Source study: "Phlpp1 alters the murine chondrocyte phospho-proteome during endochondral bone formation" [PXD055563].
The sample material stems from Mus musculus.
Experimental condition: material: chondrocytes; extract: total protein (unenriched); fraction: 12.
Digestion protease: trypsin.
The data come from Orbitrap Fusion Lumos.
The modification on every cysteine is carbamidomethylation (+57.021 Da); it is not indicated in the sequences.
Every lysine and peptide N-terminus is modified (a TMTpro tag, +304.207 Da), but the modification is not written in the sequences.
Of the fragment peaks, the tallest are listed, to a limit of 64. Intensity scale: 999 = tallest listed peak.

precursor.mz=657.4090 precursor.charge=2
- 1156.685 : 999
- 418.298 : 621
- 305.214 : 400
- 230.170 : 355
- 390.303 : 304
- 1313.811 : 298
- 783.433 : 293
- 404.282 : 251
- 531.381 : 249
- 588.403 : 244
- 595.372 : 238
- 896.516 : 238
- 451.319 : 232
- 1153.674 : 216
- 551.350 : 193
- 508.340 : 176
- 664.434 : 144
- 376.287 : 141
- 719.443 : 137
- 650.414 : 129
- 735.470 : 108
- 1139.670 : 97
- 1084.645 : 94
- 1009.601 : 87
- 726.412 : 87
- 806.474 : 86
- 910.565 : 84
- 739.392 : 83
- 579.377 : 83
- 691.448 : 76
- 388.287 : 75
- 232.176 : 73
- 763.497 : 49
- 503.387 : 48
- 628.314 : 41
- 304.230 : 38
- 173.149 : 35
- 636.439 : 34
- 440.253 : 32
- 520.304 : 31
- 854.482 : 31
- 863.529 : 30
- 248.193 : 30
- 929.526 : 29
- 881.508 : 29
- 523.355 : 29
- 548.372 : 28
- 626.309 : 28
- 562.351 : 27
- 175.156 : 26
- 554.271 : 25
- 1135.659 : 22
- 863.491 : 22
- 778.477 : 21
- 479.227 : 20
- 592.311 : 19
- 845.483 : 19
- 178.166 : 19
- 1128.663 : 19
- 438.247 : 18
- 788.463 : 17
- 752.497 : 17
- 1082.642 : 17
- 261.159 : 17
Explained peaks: whole tag (305.214); a1 (390.303); b1 (418.298); y6-NH3^2 (440.253); y1 (451.319); a2 (503.387); y2 (508.340); b2 (531.381); b3 (588.403); y3 (595.372); a4 (691.448); b4 (719.443); y4 (726.412); a5 (778.477); y5 (783.433); b5-H2O (788.463); b5 (806.474); b6-H2O (845.483); b6 (863.491); y6 (896.516); p (1313.811)
Ranked matches:
1. LLGMSGK - confident
PTMs: only the fixed ones
Calculated monoisotopic mass: 1312.8034 Da
Precursor mass error: +0.0 ppm
Bonds covered: 6 of 6
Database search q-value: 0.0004
Protein match: Nucleophosmin (Npm1, Q61937)
Residues whose order the peaks leave open: none